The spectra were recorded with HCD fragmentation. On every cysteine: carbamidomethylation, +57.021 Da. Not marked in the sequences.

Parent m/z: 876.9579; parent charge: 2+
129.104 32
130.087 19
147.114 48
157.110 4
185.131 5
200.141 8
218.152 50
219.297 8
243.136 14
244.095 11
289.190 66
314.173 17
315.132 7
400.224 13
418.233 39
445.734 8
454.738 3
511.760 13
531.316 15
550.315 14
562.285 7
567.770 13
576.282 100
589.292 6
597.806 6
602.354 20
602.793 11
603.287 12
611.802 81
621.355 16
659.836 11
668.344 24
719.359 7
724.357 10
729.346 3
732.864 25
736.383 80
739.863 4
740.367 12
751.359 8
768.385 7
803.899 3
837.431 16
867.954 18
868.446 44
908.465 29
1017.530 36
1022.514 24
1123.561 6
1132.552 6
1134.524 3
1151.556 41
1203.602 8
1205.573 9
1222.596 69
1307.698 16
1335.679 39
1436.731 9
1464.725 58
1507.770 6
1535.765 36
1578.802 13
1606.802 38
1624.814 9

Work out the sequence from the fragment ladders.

Given a precursor m/z of 876.9579 and a charge of 2+, the neutral mass equals 1751.901 Da.

Reading the y ions from the C-terminus, with water plus a proton (19.018) as the start:
y1 147.114: +128.096 = K
y2 218.152: +71.038 = A
y3 289.190: +71.038 = A
y4 418.233: +129.043 = E
y5 531.316: +113.083 = L/I
y6 602.354: +71.038 = A
y(n) 1017.530: +415.176 = unidentified residues
y(n) 1132.552: +115.022 = D
y(n) 1203.602: +71.050 = A
Remaining mass between the last y ion and MH+: 549.31 = unidentified residues

b ladder as read from the N-terminus, with a proton (1.007) as the base:
b(n) 550.315: +549.308 = unidentified residues
b(n) 621.355: +71.040 = A
b(n) 736.383: +115.028 = D
b(n) 837.431: +101.048 = T
b(n) 908.465: +71.034 = A
b(n) 1022.514: +114.049 = N
b(n) 1151.556: +129.042 = E
b(n) 1222.596: +71.040 = A
b(n) 1335.679: +113.083 = L/I
b(n) 1464.725: +129.046 = E
b(n) 1535.765: +71.040 = A
b(n) 1606.802: +71.037 = A
Beyond the last b ion, up to the whole peptide (MH+, less water): 128.10 = K

That gives [gap 549.308]ADTANEALEAAK; these steps do not settle the rest. Leu and Ile weigh the same, so both are written L.

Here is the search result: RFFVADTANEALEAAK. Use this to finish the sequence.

Gap 549.308 -> RFFV (549.306)
The whole peptide comes to 1751.884 Da, against 1751.901 measured.

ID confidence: 99%
Labelled peaks: 129.10 (y1-H2O+) | 130.09 (y1-NH3+) | 147.11 (y1+) | 185.13 (internal AL) | 200.14 (y2-H2O+) | 218.15 (y2+) | 243.14 (internal LE) | 244.10 (internal NE) | 289.19 (y3+) | 314.17 (internal EAL) | 315.13 (internal ANE) | 400.22 (y4-H2O+) | 418.23 (y4+) | 445.73 (b8-H2O++) | 454.74 (b8++) | 511.76 (b9++) | 531.32 (y5+) | 550.32 (b4+) | 567.77 (b10-NH3++) | 576.28 (b10++) | 602.35 (y6+) | 602.79 (b11-H2O++) | 603.29 (b11-NH3++) | 611.80 (b11++) | 621.36 (b5+) | 659.84 (b12-NH3++) | 668.34 (b12++) | 719.36 (b6-NH3+) | 724.36 (b13-NH3++) | 732.86 (b13++) | 736.38 (b6+) | 768.39 (b14++) | 803.90 (b15++) | 837.43 (b7+) | 867.95 (prec-H2O++) | 868.45 (prec-NH3++) | 908.47 (b8+) | 1017.53 (y10+) | 1022.51 (b9+) | 1123.56 (a10+) | 1132.55 (y11+) | 1134.52 (b10-NH3+) | 1151.56 (b10+) | 1203.60 (y12+) | 1205.57 (b11-NH3+) | 1222.60 (b11+) | 1335.68 (b12+) | 1436.73 (a13+) | 1464.73 (b13+) | 1507.77 (a14+) | 1535.77 (b14+) | 1578.80 (y15-H2O+) | 1606.80 (b15+)